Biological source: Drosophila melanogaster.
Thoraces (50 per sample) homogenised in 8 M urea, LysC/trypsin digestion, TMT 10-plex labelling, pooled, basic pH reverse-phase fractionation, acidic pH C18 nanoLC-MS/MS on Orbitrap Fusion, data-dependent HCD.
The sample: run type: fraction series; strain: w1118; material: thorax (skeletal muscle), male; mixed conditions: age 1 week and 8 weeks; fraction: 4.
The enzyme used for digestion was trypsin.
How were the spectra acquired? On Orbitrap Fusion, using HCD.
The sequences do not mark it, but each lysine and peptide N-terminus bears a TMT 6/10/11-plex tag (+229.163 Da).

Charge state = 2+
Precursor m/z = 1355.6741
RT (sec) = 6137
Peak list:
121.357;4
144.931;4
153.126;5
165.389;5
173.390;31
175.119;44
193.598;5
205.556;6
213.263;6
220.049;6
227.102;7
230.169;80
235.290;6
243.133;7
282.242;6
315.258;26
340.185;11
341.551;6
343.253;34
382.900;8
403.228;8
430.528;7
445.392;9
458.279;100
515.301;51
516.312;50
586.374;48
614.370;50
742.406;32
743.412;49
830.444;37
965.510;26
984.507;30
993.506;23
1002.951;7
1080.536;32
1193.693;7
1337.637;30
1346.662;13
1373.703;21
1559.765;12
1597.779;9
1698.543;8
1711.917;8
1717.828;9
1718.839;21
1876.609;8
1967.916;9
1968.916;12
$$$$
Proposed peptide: LDGVESYSAGEFLEQNPELVER
ID confidence: 99%
Modifications: only the fixed ones; Precursor mass error: +0.0 ppm; Share of listed intensity explained: 83%; Cleavages seen: 16 of 21; Measured neutral mass: 2709.334 Da; Stretches of unproven order: G10-E11, F12-L13, Q15-N16, P17-E18, V20-E21
Assignments:
b2	458.279
intact tag	230.169
b3	515.301
y4	516.312
b4	614.370
b5	743.412
a4	586.374
y1	175.119
b6	830.444
b1	343.253
b8	1080.536
y6	742.406
y8	984.507
b11	1337.637
a1	315.258
a7	965.510
b7	993.506
y11	1373.703
precursor-H2O++	1346.662
y13	1559.765
b16	1968.916
int PEL	340.185
y15	1717.828
y17	1967.916
b13	1597.779
y3	403.228
int PE	227.102
int LE	243.133